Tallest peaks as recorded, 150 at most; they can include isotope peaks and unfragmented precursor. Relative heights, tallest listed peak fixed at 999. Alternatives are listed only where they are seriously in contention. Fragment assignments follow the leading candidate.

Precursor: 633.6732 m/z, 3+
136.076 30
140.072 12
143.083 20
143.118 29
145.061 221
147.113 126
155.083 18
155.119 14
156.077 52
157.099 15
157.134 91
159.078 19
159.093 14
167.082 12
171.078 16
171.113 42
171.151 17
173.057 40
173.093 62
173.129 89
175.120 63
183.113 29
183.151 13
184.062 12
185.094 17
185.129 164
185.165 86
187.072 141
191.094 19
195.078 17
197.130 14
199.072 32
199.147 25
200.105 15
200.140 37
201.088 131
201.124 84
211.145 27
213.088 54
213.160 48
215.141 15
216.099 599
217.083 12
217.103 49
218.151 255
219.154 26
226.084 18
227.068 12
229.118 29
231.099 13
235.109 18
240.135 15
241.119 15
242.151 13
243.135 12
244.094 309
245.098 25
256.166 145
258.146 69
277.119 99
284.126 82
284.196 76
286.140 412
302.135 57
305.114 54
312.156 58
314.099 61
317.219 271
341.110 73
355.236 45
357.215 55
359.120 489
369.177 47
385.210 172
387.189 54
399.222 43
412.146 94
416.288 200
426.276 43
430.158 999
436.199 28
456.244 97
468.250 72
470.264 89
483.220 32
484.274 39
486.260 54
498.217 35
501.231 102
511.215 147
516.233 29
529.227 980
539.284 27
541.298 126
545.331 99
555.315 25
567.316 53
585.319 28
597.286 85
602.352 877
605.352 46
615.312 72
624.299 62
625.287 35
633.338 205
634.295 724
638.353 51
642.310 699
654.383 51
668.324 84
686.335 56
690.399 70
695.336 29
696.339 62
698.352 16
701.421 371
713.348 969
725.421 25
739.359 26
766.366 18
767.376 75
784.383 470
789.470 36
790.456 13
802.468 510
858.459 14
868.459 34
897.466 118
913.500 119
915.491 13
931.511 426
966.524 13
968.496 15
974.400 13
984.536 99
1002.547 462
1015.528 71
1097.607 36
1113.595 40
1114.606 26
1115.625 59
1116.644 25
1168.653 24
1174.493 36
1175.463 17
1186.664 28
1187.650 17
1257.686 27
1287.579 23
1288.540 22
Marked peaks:
147.113: y1
218.151: y2
317.219: y3
416.288: y4
545.331: y5
602.352: y6
701.421: y7
802.468: y8
931.511: y9
1002.547: y10
1115.625: y11
1186.664: y12
173.057: b1
244.094: b2
359.120: b3
430.158: b4
529.227: b5
642.310: b6
713.348: b7
784.383: b8
897.466: b9
200.140: y2-H2O
201.124: y2-NH3
913.500: y9-H2O
984.536: y10-H2O
1168.653: y12-H2O
226.084: b2-H2O
341.110: b3-H2O
412.146: b4-H2O
511.215: b5-H2O
624.299: b6-H2O
695.336: b7-H2O
145.061: a1
216.099: a2
501.231: a5
143.083: internal AA
143.118: internal AV-CO
157.099: internal VG
157.134: internal LA-CO
159.078: internal AD-CO
171.113: internal AV
171.151: internal VV-CO
173.093: internal AE-CO
185.129: internal LA
185.165: internal VL-CO
187.072: internal AD
199.147: internal VV
201.088: internal AE
213.088: internal ET-H2O
213.160: internal VL
229.118: internal EV
231.099: internal ET
240.135: internal TVG-H2O
256.166: internal LAA
258.146: internal TVG
284.126: internal AET-H2O
284.196: internal AVL
286.140: internal DAV
302.135: internal AET
355.236: internal AVLA
385.210: internal ALAE
387.189: internal ETVG
399.222: internal DAVL
217.103: a2 isotope
219.154: y2 isotope
245.098: b2 isotope
Proposed sequence: (cam)-DADAVLAALAETVGEVVAK, probability 75%; else D(cam)ADAVLAALAETVGEVVAK, probability 10%
Protein match: DNA-binding protein HU (hup1, A0ABY3Z685)
Residues: 20-38
Precursor neutral mass: 1897.998 Da

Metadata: The sample material stems from Streptomyces rimosus subsp. rimosus. The sample: material: cells. Digest: trypsin. For these measurements the instrument was Q Exactive HF. Charge deconvolution was applied to those fragments whose charge was readable.